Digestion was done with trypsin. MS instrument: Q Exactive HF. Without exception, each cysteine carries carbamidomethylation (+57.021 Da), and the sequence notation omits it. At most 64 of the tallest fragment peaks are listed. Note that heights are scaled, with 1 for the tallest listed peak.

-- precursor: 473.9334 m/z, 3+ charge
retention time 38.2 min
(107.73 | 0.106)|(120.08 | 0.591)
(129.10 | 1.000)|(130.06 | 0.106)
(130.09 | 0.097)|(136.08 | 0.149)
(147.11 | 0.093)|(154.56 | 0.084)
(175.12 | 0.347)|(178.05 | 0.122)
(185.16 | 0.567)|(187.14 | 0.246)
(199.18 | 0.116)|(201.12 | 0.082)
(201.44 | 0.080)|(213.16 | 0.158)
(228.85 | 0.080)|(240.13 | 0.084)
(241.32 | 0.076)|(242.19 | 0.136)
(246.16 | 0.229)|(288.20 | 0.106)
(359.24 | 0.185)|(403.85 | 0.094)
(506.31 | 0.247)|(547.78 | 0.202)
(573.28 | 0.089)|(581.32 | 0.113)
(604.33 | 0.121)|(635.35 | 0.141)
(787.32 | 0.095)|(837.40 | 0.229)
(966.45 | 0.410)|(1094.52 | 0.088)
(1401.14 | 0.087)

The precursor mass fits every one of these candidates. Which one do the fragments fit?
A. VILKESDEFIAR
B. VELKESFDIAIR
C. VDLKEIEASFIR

A
b and y ions matched: 10 for A, 3 for B and 2 for C.

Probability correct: 99%
Assigned peaks:
- y1, 175.12
- y2, 246.16
- y3, 359.24
- y4, 506.31
- y5, 635.35
- y7, 837.40
- y8, 966.45
- y9(2+), 547.78
- y10(2+), 604.33
- b2, 213.16
- a2, 185.16
- internal LK, 242.19
- imm(F), 120.08